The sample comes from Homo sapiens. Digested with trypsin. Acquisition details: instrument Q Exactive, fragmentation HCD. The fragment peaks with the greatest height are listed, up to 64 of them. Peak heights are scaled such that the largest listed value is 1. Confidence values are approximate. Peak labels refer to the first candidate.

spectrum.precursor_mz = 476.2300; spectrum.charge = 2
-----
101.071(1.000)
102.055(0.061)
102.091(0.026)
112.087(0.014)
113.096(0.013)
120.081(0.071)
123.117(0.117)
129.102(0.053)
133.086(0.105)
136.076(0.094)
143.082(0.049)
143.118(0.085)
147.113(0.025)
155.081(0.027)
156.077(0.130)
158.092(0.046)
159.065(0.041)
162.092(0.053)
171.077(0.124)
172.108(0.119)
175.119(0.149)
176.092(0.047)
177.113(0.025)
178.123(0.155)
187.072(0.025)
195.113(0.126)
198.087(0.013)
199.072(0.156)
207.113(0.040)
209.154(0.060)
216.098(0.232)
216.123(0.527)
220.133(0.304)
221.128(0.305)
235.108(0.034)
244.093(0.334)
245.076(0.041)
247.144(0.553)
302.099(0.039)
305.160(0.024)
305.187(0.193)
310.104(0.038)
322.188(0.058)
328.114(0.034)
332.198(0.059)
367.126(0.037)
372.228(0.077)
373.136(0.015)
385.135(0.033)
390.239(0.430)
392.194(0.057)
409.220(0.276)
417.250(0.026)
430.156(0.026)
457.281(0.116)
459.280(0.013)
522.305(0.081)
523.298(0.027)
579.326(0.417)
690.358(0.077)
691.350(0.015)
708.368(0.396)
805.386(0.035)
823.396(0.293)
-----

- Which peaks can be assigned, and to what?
  175.119 -> y1, 322.188 -> y2, 409.220 -> y3, 522.305 -> y4, 579.326 -> y5, 708.368 -> y6, 823.396 -> y7, 244.093 -> b2, 373.136 -> b3, 430.156 -> b4, 158.092 -> y1-NH3, 305.160 -> y2-NH3, 392.194 -> y3-NH3, 690.358 -> y6-H2O, 805.386 -> y7-H2O, 101.071 -> a1, 216.098 -> a2, 187.072 -> internal-EG, 207.113 -> internal-SF-CO, 235.108 -> internal-SF, 245.076 -> internal-DE, 302.099 -> internal-DEG, 102.055 -> immonium E, 112.087 -> immonium R-NH3, 120.081 -> immonium F

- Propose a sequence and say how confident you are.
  {"[+57.0215]-ADEGISFR": "fairly confident"}

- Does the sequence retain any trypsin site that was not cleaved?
  None.

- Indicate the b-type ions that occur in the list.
  b2, b3 and b4.

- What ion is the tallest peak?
  The peak at m/z 101.071 is the ion a1, which here means the first residue (A), charge 1+, minus CO.

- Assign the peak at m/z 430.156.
  At m/z 430.156 the ion is b4, which denotes the first 4 residues (ADEG), charge 1+.